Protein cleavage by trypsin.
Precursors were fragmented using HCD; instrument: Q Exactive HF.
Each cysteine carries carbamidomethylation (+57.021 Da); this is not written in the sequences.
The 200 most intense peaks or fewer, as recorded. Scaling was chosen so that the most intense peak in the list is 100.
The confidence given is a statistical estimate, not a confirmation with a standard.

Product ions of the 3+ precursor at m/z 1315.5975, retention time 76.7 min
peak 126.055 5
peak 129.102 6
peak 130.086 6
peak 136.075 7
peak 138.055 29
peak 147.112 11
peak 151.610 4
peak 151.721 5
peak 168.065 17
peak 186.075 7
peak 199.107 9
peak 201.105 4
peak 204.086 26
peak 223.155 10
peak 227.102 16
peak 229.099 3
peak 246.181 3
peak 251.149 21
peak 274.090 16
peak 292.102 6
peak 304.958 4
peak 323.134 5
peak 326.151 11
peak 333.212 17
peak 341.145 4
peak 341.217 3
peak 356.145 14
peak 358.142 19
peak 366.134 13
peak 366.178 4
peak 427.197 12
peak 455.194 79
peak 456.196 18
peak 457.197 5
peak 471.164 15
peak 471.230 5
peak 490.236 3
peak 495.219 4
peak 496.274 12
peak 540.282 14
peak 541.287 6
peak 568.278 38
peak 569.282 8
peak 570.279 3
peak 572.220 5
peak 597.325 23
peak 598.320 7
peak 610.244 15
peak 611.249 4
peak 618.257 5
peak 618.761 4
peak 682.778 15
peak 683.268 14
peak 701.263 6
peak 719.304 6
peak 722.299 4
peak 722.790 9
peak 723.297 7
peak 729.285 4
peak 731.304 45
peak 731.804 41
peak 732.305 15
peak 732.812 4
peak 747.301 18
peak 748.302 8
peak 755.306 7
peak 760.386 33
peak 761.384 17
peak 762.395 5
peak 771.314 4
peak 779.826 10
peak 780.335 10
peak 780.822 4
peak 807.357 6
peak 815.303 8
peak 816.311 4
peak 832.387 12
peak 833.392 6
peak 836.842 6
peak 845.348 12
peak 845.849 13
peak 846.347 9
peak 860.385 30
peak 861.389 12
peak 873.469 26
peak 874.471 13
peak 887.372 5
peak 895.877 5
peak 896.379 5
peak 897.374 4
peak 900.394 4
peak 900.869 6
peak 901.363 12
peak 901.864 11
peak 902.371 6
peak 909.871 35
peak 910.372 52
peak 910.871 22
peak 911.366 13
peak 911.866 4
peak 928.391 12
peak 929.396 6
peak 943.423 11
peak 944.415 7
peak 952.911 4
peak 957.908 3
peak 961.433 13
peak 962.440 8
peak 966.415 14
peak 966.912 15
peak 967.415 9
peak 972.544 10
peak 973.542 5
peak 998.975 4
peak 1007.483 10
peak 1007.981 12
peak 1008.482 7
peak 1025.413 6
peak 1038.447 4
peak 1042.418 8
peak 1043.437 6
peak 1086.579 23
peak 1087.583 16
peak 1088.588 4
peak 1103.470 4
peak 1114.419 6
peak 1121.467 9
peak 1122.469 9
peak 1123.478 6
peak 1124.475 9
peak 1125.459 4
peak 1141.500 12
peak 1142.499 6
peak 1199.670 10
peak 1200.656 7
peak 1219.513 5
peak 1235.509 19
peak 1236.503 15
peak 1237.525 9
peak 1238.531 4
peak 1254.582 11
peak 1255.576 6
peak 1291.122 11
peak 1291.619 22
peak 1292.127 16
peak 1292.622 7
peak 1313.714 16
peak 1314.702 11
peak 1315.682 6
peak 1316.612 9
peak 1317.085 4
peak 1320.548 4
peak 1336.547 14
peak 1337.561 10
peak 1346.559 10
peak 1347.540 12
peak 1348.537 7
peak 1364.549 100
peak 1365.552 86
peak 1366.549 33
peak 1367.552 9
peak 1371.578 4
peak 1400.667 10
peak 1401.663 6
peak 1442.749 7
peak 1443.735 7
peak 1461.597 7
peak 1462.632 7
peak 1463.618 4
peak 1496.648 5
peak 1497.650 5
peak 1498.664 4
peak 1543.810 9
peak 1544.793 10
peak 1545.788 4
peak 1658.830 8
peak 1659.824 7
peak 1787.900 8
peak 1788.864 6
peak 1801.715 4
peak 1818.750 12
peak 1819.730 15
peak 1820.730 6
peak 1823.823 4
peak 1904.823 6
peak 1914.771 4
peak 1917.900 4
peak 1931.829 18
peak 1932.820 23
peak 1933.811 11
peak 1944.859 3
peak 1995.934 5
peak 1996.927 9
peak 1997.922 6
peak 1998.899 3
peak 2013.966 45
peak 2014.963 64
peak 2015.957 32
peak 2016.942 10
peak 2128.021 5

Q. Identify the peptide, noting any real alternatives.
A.
* HLDEDHLTCNEPPMEIPEEDTENLNVIYTYSVK | 0.99

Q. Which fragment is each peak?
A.
129.102: y_1-H2O
130.086: y_1-NH3
136.075: imm. Y
147.112: y_1
199.107: int. EP-CO
201.105: int. PM-CO
223.155: a_2
227.102: int. EP
229.099: int. PM
246.181: y_2
251.149: b_2
323.134: int. NEP-H2O
326.151: int. PPM
333.212: y_3
341.145: int. NEP
356.145: int. PEE
358.142: int. PME
366.178: b_3
455.194: int. EPPM
456.196: int. EPPM iso1
457.197: int. EPPM iso2
495.219: b_4
496.274: y_4
568.278: int. PPMEI
569.282: int. PPMEI iso1
572.220: int. PEEDT
597.325: y_5
610.244: b_5
611.249: b_5 iso1
618.257: b_10++
618.761: b_10++ iso1
682.778: b_11++
701.263: int. PEEDTE
719.304: a_6
722.299: b_12-H2O++
722.790: b_12-NH3++
723.297: b_12-NH3++ iso1
729.285: b_6-H2O
731.304: b_12++
731.804: b_12++ iso1
732.305: b_12++ iso2
732.812: b_12++ iso3
747.301: b_6
748.302: b_6 iso1
760.386: y_6
761.384: y_6 iso1
771.314: b_13-NH3++
779.826: b_13++
832.387: a_7
833.392: a_7 iso1
836.842: b_14-NH3++
845.348: b_14++
845.849: b_14++ iso1
846.347: b_14++ iso2
860.385: b_7
861.389: b_7 iso1
873.469: y_7
874.471: y_7 iso1
900.869: b_15-H2O++
901.363: b_15-NH3++
901.864: b_15-NH3++ iso1
902.371: b_15-NH3++ iso2
909.871: b_15++
910.372: b_15++ iso1
910.871: b_15++ iso2
911.366: b_15++ iso3
943.423: b_8-H2O
957.908: b_16-NH3++
961.433: b_8
962.440: b_8 iso1
966.415: b_16++
966.912: b_16++ iso1
967.415: b_16++ iso2
972.544: y_8
973.542: y_8 iso1
998.975: y_17-NH3++
1007.483: y_17++
1007.981: y_17++ iso1
1008.482: y_17++ iso2
1086.579: y_9
1087.583: y_9 iso1
1088.588: y_9 iso2
1121.467: b_9
1122.469: b_9 iso1
1123.478: b_9 iso2
1199.670: y_10
1235.509: b_10
1236.503: b_10 iso1
1291.122: y_22++
1291.619: y_22++ iso1
1292.127: y_22++ iso2
1292.622: y_22++ iso3
1313.714: y_11
1336.547: a_11
1337.561: a_11 iso1
1347.540: b_11-NH3
1348.537: b_11-NH3 iso1
1364.549: b_11
1365.552: b_11 iso1
1366.549: b_11 iso2
1367.552: b_11 iso3
1442.749: y_12
1461.597: b_12
1543.810: y_13
1658.830: y_14
1659.824: y_14 iso1
1801.715: b_15-NH3
1818.750: b_15
1914.771: b_16-NH3
1931.829: b_16
1932.820: b_16 iso1
1933.811: b_16 iso2
1995.934: y_17-H2O
1996.927: y_17-NH3
1997.922: y_17-NH3 iso1
2013.966: y_17
2014.963: y_17 iso1
2015.957: y_17 iso2

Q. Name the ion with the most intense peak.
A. The peak at m/z 1364.549 is assigned to b_11, which represents the first 11 residues (HLDEDHLTCNE), charge 1+.

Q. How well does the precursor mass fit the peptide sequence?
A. Expected m/z 1315.5995; deviation -1.6 ppm.

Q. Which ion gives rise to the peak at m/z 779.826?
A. m/z 779.826 corresponds to b_13++, i.e. the first 13 residues (HLDEDHLTCNEPP), charge 2+.